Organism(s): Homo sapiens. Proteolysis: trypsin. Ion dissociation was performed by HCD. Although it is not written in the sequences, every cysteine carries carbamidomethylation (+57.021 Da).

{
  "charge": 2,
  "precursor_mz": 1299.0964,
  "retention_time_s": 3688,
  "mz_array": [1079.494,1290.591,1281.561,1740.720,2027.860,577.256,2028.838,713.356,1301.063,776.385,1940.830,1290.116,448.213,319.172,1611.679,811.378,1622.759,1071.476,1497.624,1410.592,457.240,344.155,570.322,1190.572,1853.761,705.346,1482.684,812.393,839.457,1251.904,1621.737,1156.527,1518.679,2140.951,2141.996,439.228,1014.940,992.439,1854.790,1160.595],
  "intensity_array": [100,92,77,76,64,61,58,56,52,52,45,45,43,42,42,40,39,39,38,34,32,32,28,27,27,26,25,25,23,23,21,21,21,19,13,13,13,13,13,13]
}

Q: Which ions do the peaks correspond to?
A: 319.172 y3, 448.213 y4, 577.256 y5, 705.346 y6, 776.385 y7, 1079.494 y10, 1281.561 y12, 1410.592 y13, 1497.624 y14, 1611.679 y15, 1740.720 y16, 1940.830 y18, 2027.860 y19, 2140.951 y20, 344.155 b4, 457.240 b5, 570.322 b6, 1518.679 b15, 439.228 b5-H2O, 839.457 b9-H2O, 1290.591 p-NH3^2

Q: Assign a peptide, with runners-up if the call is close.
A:
1. ASQGLLSSIENSESDSSEAKEEGSR (prob. 0.99)

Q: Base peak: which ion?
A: m/z 1079.494 is y10: the last 10 residues (SSEAKEEGSR), charge 1+.